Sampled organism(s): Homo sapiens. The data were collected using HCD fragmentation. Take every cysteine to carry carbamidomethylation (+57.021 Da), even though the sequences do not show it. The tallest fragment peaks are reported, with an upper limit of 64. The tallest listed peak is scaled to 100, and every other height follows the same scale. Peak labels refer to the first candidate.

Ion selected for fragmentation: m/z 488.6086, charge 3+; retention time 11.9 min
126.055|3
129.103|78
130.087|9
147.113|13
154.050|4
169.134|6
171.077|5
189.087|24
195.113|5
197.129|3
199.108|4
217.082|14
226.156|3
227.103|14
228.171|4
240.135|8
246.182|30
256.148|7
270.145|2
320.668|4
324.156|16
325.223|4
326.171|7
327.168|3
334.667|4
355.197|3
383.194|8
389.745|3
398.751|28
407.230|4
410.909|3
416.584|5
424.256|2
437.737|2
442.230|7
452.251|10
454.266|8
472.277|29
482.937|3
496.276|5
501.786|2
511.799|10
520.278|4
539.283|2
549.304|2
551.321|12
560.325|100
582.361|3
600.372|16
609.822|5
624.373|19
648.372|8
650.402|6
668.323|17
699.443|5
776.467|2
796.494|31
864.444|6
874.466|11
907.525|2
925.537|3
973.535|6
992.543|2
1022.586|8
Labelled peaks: 129.10 -> y1-H2O, 130.09 -> y1-NH3, 147.11 -> y1, 169.13 -> PV-CO internal, 189.09 -> a2, 195.11 -> PP internal, 197.13 -> PV internal, 199.11 -> PE-CO internal, 217.08 -> b2, 226.16 -> KP internal, 227.10 -> PE internal, 228.17 -> y2-H2O, 246.18 -> y2, 270.15 -> b5 2+, 324.16 -> PPE internal, 325.22 -> PVK internal, 326.17 -> EPV internal, 327.17 -> b3-H2O, 334.67 -> b6 2+, 355.20 -> EKP internal, 383.19 -> b7 2+, 389.75 -> y7-H2O 2+, 398.75 -> y7 2+, 416.58 -> y11 3+, 442.23 -> b4, 452.25 -> EKPP internal, 454.27 -> y4-H2O, 472.28 -> y4, 482.94 -> parent-NH3 3+, 511.80 -> y9 2+, 520.28 -> PPEPV internal, 539.28 -> b5, 551.32 -> y10-H2O 2+, 560.33 -> y10 2+, 582.36 -> y5-H2O, 600.37 -> y5, 609.82 -> b11 2+, 624.37 -> y11 2+, 648.37 -> PPEPVK internal, 668.32 -> b6, 699.44 -> y6, 796.49 -> y7, 864.44 -> b8, 907.53 -> y8-H2O, 925.54 -> y8, 992.54 -> b9, 1022.59 -> y9
Possible peptides:
- SEKPPEPVKPEVK (prob. 0.99)
PTMs: none
Formula: C66H110N16O21
Precursor mass error: +0.6 ppm
Organism: Homo sapiens
Order not fixed by the main ion series: S1-E2, P10-E11